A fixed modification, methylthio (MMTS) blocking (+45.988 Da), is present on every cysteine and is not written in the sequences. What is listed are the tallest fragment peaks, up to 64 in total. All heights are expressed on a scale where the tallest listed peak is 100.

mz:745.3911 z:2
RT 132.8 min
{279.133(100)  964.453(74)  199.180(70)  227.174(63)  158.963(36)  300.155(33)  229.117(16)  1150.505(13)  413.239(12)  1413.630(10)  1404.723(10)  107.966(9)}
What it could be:
  ILLDAPCSGTGVIGK | 60%
What each peak is:
ion	m/z
a2+	199.18
b2+	227.17
LD internal	229.12
LDA internal	300.16
LLDA internal	413.24
y10+	964.45
y12+	1150.51

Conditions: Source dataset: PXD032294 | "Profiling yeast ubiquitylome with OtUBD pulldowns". The sample was sourced from Saccharomyces cerevisiae. Recorded for this sample: material: whole cell lysate, affinity pulldown eluate; medium: YPD; time: mid-exponential phase. Peptides were produced with trypsin as the protease. The mass spectrometer was Q Exactive.